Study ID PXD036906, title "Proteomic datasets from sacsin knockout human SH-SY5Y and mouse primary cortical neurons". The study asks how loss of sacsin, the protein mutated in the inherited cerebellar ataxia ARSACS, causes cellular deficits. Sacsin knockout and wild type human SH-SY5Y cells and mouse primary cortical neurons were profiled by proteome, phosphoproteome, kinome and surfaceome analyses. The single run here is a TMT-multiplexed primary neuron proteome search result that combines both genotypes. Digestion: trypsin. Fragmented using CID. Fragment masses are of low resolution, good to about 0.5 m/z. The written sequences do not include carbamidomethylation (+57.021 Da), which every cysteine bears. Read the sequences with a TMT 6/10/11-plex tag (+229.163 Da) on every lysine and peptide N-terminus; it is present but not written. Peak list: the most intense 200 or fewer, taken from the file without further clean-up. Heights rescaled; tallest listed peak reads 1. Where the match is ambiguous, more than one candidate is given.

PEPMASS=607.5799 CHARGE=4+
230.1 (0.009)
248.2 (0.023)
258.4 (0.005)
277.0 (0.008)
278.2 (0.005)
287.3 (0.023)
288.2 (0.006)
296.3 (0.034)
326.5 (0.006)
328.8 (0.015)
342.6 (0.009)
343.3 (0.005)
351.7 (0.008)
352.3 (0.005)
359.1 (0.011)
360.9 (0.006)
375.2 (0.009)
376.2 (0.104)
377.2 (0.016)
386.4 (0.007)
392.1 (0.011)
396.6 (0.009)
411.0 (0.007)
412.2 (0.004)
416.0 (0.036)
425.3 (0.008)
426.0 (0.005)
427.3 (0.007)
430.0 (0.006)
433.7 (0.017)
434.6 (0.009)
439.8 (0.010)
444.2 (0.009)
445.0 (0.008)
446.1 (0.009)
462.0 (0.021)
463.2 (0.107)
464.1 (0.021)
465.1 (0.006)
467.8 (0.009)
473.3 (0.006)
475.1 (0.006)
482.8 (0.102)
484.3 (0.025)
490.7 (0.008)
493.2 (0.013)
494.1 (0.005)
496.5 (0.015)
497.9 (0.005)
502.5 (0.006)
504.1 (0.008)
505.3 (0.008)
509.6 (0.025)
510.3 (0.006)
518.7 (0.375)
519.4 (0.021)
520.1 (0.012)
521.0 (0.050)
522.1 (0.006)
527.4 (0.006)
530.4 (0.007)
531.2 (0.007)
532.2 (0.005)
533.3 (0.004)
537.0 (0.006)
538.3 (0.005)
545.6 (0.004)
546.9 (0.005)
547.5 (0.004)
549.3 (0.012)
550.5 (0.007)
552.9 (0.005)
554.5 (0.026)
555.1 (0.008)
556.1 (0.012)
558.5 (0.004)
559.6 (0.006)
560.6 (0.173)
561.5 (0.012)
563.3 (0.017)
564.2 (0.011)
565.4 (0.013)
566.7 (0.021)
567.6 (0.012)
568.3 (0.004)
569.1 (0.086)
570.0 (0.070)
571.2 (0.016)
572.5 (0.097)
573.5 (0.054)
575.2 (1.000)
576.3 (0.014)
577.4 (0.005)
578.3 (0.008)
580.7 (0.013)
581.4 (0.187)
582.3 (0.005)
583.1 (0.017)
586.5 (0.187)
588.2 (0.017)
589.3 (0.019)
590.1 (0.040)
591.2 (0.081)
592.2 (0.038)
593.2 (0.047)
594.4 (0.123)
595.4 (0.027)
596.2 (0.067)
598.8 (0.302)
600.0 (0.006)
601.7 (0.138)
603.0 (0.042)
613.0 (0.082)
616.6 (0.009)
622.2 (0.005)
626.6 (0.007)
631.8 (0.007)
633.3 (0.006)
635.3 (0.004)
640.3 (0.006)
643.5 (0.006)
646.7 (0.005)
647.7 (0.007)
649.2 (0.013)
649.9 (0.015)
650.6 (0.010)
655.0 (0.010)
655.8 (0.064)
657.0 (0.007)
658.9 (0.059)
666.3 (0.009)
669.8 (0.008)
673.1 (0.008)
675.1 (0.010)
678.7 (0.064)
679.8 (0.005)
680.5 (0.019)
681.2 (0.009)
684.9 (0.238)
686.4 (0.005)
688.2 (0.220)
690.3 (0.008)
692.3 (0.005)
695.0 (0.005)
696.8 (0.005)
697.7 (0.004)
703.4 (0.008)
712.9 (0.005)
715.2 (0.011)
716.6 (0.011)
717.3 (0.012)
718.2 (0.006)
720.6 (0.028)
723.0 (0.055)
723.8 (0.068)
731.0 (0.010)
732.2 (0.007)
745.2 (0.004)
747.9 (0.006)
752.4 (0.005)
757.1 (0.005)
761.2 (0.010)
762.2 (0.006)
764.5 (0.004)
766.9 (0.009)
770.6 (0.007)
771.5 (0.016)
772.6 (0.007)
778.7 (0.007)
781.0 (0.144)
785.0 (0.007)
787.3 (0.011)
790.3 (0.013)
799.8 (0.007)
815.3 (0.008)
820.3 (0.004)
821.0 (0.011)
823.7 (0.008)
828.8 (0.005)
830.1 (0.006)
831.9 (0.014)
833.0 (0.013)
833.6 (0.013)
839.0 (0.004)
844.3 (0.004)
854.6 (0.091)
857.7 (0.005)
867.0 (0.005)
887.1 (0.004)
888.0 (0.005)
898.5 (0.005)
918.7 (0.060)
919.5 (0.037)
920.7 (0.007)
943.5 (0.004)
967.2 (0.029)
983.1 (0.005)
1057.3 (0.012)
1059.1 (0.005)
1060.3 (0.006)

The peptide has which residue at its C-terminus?
K, that is, lysine.

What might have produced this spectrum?
SQSGQIKEEDFEQSK (confidence 99%)

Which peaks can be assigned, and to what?
296.3 is y3^2, 376.2 is y1, 377.2 is y1 isotope, 463.2 is y2, 464.1 is y2 isotope, 591.2 is y3, 592.2 is y3 isotope, 594.4 is b7^2, 658.9 is b8^2, 781.0 is b10^2, 854.6 is b11^2